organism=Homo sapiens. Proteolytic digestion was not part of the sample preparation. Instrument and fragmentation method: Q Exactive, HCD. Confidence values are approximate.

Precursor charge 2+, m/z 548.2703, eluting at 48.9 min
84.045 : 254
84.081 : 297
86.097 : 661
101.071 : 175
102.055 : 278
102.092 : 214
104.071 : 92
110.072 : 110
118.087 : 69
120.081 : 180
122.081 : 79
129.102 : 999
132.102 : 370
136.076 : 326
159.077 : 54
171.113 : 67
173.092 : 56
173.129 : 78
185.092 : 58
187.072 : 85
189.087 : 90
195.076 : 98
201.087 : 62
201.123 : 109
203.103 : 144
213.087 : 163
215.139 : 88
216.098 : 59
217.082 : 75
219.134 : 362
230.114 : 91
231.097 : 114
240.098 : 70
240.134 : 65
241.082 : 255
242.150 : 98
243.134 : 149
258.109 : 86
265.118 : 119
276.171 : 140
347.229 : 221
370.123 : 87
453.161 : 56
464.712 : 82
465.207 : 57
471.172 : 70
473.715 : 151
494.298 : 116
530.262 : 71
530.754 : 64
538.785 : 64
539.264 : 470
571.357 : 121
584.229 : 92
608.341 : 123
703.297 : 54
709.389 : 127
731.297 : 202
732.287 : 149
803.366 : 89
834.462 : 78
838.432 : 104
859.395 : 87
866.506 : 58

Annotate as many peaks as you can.
132.10 (y1 +L), 219.13 (y2 +S), 347.23 (y3 +K), 494.30 (y4 +F), 608.34 (y5 +N), 709.39 (y6 +T), 838.43 (y7 +E), 258.11 (b2 +QE), 201.12 (y2-H2O), 240.10 (b2-H2O), 241.08 (b2-NH3), 370.12 (b3-NH3), 471.17 (b4-NH3), 584.23 (b5-H2O), 731.30 (b6-H2O), 732.29 (b6-NH3), 859.40 (b7-H2O), 473.72 (b8-H2O++), 101.07 (a1), 230.11 (a2), 539.26 (precursor-H2O++), 203.10 (int(ET-CO)), 213.09 (int(ET-H2O)), 216.10 (int(TN)), 231.10 (int(ET)), 276.17 (int(FK)), 84.05 (immonium E-H2O), 84.08 (immonium K-NH3), 86.10 (immonium L/I), 102.06 (immonium E), 120.08 (immonium F)

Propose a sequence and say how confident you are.
QEETNFKSL (99%)